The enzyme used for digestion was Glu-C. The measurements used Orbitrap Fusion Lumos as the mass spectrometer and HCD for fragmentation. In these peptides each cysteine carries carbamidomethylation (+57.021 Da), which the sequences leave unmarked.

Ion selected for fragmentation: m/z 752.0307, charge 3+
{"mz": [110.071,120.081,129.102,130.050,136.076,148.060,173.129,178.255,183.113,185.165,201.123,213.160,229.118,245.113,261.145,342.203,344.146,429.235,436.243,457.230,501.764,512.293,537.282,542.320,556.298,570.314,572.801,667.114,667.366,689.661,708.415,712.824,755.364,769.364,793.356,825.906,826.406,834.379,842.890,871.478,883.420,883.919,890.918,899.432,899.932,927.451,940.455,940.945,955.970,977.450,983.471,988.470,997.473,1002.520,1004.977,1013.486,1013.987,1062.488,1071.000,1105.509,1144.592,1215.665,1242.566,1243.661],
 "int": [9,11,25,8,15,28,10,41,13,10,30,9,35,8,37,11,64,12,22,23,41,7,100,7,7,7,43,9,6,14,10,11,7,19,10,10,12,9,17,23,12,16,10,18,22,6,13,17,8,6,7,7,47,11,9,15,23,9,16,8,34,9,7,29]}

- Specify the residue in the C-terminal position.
  E = glutamate.

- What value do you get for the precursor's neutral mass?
  The expression (m/z − 1.00728) × 3 evaluates to 2253.070 Da.

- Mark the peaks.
  y(1) +E 148.060
y(2) +L 261.145
y(8) 977.450
y(9) +Q 1105.509
y(10) +H 1242.566
y(13) 2+ +DLD 793.356
y(14) 2+ +V 842.890
y(15) 2+ +L 899.432
y(16) 2+ +L 955.970
y(17) 2+ +D 1013.486
y(18) 2+ +D 1071.000
b(2) +LD 229.118
b(3) +D 344.146
b(4) +L 457.230
b(5) +L 570.314
b(16) 2+ 940.455
b(17) 2+ +N 997.473
y(1)-H2O 130.050
y(14)-NH3 2+ 834.379
y(15)-NH3 2+ 890.918
y(17)-NH3 2+ 1004.977
y(18)-NH3 2+ 1062.488
b(17)-H2O 2+ 988.470
a(2) 201.123
a(4) 429.235
a(5) 542.320
int(DLL) 342.203
immonium H 110.071
y(15) 2+ isotope 899.932
y(17) 2+ isotope 1013.987

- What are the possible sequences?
  LDDLLVDLDHQRQSACNLE, 0.99

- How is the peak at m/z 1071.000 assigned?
  Peak m/z 1071.000 -> y(18) 2+: the last 18 residues (DDLLVDLDHQRQSACNLE), charge 2+.

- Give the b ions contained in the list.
  b2, b3, b4, b5, b16 and b17.

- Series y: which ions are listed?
  y1, y2, y8, y9, y10, y13, y14, y15, y16, y17 and y18.

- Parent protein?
  Myosin-9 (MYH9, P35579), residues 1422 to 1440.